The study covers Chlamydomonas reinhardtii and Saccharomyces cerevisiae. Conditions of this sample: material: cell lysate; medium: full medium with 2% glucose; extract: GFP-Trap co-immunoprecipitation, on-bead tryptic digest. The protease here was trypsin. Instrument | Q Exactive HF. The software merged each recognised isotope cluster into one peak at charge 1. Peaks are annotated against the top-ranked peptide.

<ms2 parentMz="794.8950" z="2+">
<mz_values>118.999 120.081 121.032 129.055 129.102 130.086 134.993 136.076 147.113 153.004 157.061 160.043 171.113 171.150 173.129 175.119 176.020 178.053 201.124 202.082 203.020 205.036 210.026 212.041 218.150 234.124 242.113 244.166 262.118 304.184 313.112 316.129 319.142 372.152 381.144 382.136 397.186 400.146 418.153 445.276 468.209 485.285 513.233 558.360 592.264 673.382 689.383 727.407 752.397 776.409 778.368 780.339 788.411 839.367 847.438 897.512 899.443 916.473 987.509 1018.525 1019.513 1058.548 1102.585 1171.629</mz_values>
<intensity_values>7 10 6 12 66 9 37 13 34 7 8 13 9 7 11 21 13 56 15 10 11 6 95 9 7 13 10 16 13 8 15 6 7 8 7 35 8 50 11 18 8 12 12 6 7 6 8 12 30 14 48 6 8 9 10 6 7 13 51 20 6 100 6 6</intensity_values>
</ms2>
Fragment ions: 129.102: y1-H2O, 130.086: y1-NH3, 147.113: y1, 201.124: y2-NH3, 218.150: y2, 313.112: b3-H2O, 400.146: b4-H2O, 418.153: b4, 445.276: y4, 513.233: b5-H2O, 558.360: y5, 673.382: y6, 788.411: y7, 899.443: y8-NH3, 916.473: y8, 987.509: y9, 1058.548: y10, 1171.629: y11
Plausible peptides:
#1 ESNSIAAQDDINLAK | very strong, 99%
Modified residues: none
Molecular formula: C65H109N19O27
Precursor mass error: +0.9 ppm
Intensity explained: 38%
Backbone bonds with an ion: 10 of 14
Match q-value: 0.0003
Taxon: Saccharomyces cerevisiae
Measured neutral mass: 1587.775 Da
Order taken from the database: E1-S4, N12-L13